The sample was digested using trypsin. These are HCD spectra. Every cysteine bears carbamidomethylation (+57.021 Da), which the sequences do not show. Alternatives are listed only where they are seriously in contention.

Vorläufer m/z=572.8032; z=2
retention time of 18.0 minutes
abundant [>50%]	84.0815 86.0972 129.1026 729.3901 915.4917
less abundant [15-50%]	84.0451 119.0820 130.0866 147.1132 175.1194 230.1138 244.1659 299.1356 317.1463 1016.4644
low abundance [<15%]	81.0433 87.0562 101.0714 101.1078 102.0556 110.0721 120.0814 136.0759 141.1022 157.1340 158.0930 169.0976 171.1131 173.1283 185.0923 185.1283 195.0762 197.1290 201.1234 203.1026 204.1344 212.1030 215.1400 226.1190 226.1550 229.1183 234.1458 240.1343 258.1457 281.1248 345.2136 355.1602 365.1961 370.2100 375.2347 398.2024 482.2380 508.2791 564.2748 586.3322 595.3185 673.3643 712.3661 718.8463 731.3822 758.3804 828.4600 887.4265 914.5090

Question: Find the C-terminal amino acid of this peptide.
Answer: The residue is arginine (R).

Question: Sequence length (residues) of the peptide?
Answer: A total of 10 residues.

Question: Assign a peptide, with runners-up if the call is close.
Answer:
- TQSVPQESLR	secure, 99%

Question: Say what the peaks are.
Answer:
immonium E-H2O	84.0451
immonium L/I	86.0972
immonium Q	101.0714
immonium E	102.0556
y1-NH3	158.0930
SL-CO internal	173.1283
y1	175.1194
VP internal	197.1290
SL internal	201.1234
b2-H2O	212.1030
PQ internal	226.1190
b2	230.1138
b3-H2O	299.1356
b3	317.1463
PQE internal	355.1602
y6²⁺	365.1961
y3	375.2347
b4-H2O	398.2024
y6-NH3	712.3661
y6	729.3901
y7	828.4600
y8	915.4917

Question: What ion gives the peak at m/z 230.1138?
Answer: m/z 230.1138, ion b2, the first 2 residues (TQ), charge 1+.

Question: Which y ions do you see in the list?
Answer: y1, y3, y6, y7 and y8.